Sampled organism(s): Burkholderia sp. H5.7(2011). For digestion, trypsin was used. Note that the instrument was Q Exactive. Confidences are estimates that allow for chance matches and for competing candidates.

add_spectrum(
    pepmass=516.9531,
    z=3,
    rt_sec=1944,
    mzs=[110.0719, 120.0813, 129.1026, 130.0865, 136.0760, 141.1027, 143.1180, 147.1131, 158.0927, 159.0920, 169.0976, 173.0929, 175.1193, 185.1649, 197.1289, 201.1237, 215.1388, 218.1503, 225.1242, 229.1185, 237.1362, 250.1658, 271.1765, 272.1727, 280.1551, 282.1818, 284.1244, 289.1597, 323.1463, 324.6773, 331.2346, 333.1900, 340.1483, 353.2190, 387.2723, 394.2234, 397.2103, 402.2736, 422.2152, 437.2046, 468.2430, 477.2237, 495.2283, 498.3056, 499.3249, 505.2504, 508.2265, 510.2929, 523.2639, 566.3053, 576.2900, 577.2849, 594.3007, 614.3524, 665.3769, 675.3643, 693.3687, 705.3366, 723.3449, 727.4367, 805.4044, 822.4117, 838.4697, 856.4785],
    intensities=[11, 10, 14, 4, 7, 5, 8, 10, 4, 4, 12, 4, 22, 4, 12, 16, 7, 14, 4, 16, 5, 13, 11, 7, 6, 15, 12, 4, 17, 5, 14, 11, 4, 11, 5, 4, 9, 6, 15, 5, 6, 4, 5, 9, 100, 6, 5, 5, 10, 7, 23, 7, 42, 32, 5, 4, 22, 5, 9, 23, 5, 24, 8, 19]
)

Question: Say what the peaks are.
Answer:
| m/z | ion |
|---|---|
| 147.1131 | y1+ +K |
| 218.1503 | y2+ +A |
| 331.2346 | y3+ +I |
| 402.2736 | y4+ +A |
| 499.3249 | y5+ +P |
| 250.1658 | y5++ |
| 614.3524 | y6+ +D |
| 727.4367 | y7+ +I |
| 822.4117 | b8+ |
| 129.1026 | y1-H2O+ |
| 130.0865 | y1-NH3+ |
| 201.1237 | y2-NH3+ |
| 282.1818 | internal PAI |
| 284.1244 | internal DPA |
| 353.2190 | internal PAIA |
| 397.2103 | internal IDPA |
| 110.0719 | H immonium |

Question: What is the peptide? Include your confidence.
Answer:
1. AQHVTAVDIDPAIAK: fairly high